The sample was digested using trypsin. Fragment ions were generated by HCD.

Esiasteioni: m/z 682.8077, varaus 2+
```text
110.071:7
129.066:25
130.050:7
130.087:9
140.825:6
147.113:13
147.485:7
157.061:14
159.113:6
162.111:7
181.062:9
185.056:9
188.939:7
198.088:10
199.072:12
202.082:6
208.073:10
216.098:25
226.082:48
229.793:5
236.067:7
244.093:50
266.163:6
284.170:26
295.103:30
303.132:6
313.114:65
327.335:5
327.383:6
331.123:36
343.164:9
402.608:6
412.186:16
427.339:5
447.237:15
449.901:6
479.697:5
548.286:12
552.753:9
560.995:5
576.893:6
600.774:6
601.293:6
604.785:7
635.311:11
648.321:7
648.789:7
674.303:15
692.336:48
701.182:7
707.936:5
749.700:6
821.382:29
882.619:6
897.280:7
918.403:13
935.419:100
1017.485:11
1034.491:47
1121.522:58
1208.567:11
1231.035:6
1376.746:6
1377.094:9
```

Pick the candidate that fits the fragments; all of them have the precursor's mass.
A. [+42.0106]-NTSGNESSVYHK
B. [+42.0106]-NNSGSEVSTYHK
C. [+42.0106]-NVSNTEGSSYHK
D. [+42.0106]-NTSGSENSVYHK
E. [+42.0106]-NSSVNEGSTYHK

The answer is E.

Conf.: firm
Fragment assignments:
110.071  H immonium
129.066  a1
130.087  y1-NH3
147.113  y1
157.061  b1
216.098  a2
226.082  b2-H2O
244.093  b2
266.163  y2-H2O
284.170  y2
303.132  a3
313.114  b3-H2O
331.123  b3
343.164  int VNE
412.186  b4-H2O
447.237  y3
548.286  y4
552.753  y10-NH3²⁺
604.785  y11²⁺
635.311  y5
674.303  prec-NH3²⁺
692.336  y6
821.382  y7
918.403  y8-NH3
935.419  y8
1034.491  y9
1121.522  y10
1208.567  y11